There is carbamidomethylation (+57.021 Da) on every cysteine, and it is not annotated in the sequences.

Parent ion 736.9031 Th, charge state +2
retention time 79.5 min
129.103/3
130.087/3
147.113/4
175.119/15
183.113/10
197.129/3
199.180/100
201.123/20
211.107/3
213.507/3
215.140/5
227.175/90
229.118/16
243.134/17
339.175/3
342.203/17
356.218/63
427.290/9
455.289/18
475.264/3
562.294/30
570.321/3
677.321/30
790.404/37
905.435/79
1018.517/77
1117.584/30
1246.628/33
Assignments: y1+ at 175.119; y4+ at 475.264; y5+ at 562.294; y6+ at 677.321; y7+ at 790.404; y8+ at 905.435; y9+ at 1018.517; y10+ at 1117.584; y11+ at 1246.628; b2+ at 227.175; b3+ at 356.218; b4+ at 455.289; a2+ at 199.180; a4+ at 427.290; int EV-CO at 201.123; int EV-H2O at 211.107; int LE-CO at 215.140; int EV at 229.118; int LE at 243.134; int LEV at 342.203
Possible peptides:
  LLEVLDLDSTQAR - 50%
  LLEVIDLDSTQAR - 50%
Mass alone cannot separate the I and L versions.
Observed mass: 1471.792 Da

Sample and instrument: This one is from Microbacterium sp. Sample details: strain: HG3. Digestion was done with trypsin. Measurements were performed with Q Exactive HF as the instrument.